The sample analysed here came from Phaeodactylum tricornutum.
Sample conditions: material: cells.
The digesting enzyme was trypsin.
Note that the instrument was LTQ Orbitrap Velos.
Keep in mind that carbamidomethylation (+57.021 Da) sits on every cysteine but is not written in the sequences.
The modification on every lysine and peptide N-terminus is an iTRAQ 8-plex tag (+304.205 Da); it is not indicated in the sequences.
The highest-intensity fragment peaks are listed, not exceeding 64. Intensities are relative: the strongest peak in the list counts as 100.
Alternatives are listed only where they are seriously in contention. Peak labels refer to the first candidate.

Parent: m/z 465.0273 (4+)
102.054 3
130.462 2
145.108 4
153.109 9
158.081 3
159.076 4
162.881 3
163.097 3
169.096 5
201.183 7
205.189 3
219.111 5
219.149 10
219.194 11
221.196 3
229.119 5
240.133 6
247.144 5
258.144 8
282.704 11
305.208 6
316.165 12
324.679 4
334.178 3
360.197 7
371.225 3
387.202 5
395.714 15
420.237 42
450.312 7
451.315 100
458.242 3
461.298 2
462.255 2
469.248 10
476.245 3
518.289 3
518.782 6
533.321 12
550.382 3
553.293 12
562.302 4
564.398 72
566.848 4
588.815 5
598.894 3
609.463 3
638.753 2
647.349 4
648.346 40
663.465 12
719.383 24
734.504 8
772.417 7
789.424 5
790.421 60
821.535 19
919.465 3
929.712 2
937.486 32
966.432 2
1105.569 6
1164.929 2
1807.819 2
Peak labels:
159.076  int(SA)
219.111  int(AF)
219.149  int(FV-CO)
229.119  int(LD)
240.133  int(VSA-H2O)
247.144  int(FV)
258.144  int(VSA)
282.704  y2 2+
305.208  intact tag
371.225  int(SAVL)
420.237  b1
451.315  y1
533.321  b2
564.398  y2
648.346  b3
663.465  y3
719.383  b4
734.504  y4
772.417  b5-H2O
790.421  b5
821.535  y5
937.486  b6
1105.569  b8-H2O
Rank 1: DLDAAFVSAVLK, 0.99
Chemical formula: C71[13C]14H141N19[15N]2O24
Calculated monoisotopic mass: 1856.0869 Da
Precursor error: -3.6 ppm
Intensity explained: 72%
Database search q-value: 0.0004
From protein: Alanine--tRNA ligase (PHATRDRAFT_15186, B7G7J0)
Residues the ladder does not order: none